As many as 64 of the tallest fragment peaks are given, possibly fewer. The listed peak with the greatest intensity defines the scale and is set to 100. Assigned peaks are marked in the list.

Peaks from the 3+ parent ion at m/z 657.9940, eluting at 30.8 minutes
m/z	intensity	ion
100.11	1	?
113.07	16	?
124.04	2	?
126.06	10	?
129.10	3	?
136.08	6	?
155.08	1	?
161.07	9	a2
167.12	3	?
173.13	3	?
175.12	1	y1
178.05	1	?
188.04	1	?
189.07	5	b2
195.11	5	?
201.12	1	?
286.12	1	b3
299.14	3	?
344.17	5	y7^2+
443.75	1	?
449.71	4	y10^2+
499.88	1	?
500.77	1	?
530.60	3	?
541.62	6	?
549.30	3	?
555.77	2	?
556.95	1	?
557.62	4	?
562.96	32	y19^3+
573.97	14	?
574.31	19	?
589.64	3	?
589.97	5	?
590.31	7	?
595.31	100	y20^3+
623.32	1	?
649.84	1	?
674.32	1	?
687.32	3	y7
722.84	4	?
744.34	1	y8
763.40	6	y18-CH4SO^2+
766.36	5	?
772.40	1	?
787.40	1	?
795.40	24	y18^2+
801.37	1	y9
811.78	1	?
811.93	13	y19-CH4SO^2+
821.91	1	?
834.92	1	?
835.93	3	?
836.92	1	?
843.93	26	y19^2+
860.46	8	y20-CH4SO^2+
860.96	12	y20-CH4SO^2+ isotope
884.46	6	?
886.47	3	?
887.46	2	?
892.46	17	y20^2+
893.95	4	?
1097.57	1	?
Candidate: GMPPPLRGGPGGPGGPGGPM(ox)GR
Confidence: 90%
Lower-ranked matches: -
Molecular formula: C83H134N28O24S2
Monoisotopic mass: 1970.9567 Da
Precursor error: +1.7 ppm
Backbone bonds with an ion: 8 of 21
Source protein: RNA-binding protein EWS (EWSR1, Q01844)
Location: 465-486
Measured neutral mass: 1970.960 Da
Residues whose order the peaks leave open: G1-M2, P5-G12, P16-G21

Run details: The specimen is from Homo sapiens. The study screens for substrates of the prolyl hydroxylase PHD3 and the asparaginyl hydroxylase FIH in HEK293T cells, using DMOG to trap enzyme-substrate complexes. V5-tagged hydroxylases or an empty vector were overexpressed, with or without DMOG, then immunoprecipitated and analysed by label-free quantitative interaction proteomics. Experimental condition: strain: HEK293T; medium: DMEM with 10% fetal calf serum and 2 mM glutamine; method: Q Exactive, HCD, label-free. The digestion used trypsin. Ion dissociation was performed by HCD.